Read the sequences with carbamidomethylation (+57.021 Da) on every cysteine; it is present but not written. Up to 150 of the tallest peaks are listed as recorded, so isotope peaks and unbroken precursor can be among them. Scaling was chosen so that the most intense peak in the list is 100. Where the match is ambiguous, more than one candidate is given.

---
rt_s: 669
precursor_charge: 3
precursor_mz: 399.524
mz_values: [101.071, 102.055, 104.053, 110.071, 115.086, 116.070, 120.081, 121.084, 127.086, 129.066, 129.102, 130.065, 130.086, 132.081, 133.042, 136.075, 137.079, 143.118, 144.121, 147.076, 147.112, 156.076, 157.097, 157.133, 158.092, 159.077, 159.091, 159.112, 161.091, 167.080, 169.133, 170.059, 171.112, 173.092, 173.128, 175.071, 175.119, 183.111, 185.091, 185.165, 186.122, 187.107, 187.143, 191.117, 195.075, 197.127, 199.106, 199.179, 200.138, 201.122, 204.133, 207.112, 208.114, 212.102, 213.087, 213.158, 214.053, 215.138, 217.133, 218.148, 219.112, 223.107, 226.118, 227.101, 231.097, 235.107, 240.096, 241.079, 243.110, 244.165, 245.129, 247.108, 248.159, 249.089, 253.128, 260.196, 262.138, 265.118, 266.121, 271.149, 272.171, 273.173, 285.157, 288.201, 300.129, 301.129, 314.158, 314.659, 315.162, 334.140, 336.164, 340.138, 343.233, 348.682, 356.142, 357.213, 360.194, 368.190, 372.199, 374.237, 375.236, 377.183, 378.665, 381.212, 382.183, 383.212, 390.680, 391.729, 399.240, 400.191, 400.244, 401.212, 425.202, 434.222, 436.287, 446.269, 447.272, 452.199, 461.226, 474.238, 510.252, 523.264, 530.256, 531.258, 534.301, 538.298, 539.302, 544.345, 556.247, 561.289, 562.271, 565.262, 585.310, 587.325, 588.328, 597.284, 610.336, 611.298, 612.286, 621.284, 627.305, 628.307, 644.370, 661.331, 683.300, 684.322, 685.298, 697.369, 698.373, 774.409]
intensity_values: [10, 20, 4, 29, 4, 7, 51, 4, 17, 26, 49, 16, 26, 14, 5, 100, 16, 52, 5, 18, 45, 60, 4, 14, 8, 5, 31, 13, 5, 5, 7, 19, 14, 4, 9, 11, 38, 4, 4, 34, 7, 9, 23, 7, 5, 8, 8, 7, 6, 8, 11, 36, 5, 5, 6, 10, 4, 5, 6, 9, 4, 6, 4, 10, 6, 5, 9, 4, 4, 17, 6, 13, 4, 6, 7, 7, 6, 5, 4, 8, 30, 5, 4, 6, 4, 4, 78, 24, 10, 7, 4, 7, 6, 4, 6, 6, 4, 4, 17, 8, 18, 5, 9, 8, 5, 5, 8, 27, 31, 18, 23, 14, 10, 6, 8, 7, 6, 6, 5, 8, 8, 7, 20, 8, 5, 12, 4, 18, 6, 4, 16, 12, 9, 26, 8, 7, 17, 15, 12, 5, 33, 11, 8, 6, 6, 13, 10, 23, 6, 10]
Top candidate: SSTM[Oxidation]LVHYDK - secure, 99%
Mods: oxidation on M4
Elemental formula: C51H81N13O18S
Monoisotopic mass: 1195.5543 Da
Share of listed intensity explained: 18%
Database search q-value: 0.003
Order not fixed by the main ion series: none
Annotation: 104.053 = imm M, 110.071 = imm H, 129.102 = y1-H2O, 130.086 = y1-NH3, 136.075 = imm Y, 137.079 = imm Y iso1, 147.076 = a2, 147.112 = y1, 175.071 = b2, 262.138 = y2, 425.202 = y3, 461.226 = y7 2+, 562.271 = y4, 661.331 = y5, 774.409 = y6

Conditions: Taxonomy: Arabidopsis thaliana. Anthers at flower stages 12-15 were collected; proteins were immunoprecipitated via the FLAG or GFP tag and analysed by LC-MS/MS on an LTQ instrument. Sample details: material: anthers; time: flower stage 12-15; genotype: QQS overexpression (35S:QQS-Flag); extract: anti-FLAG immunoprecipitation. Digestion was done with trypsin. Tandem mass spectra were obtained on LTQ by means of HCD fragmentation.